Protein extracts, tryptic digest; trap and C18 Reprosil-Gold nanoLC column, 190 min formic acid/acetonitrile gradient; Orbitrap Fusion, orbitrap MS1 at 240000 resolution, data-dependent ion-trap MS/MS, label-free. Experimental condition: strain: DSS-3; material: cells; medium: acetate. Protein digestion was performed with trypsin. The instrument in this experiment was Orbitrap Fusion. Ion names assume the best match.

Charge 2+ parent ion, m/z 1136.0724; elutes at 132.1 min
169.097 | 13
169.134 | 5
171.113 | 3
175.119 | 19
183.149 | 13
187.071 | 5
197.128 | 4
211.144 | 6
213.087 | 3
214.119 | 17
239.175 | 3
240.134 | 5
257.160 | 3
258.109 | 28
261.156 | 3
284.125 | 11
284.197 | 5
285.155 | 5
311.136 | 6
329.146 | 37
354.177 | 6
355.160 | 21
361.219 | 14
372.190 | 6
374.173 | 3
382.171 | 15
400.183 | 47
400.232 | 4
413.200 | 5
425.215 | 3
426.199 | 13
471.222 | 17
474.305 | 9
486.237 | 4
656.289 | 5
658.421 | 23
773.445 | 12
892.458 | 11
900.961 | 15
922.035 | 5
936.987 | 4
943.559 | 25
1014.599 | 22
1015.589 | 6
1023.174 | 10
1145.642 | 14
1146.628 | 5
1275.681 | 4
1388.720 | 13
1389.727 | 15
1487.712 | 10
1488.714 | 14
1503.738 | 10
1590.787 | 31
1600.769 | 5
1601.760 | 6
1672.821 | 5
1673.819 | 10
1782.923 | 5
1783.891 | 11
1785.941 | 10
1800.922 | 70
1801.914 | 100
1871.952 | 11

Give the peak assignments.
175.119: y1 +R | 361.219: y3 +SV | 474.305: y4 +L | 658.421: y6 +AL | 773.445: y7 +D | 943.559: y9 +GL | 1014.599: y10 +A | 1145.642: y11 +M | 1388.720: y13 +NE | 1503.738: y14 +D | 1590.787: y15 +S | 1800.922: y17 +PI | 900.961: y17^2+ | 1871.952: y18 +A | 187.071: b2 +AD | 258.109: b3 +A | 329.146: b4 +A | 400.183: b5 +A | 471.222: b6 +A | 257.160: y2-NH3 | 1782.923: y17-H2O | 1783.891: y17-NH3 | 892.458: y17-NH3^2+ | 311.136: b4-H2O | 382.171: b5-H2O | 372.190: a5 | 169.097: internal-AP | 171.113: internal-GL | 183.149: internal-PI-CO | 211.144: internal-PI | 214.119: internal-AAA | 240.134: internal-AAP | 285.155: internal-AAAA | 413.200: internal-PISD | 656.289: internal-PISDNE | 1389.727: y13 13C | 1801.914: y17 13C

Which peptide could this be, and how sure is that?
ADAAAAPISDNEMAGLDALLSVR [confident, 99%]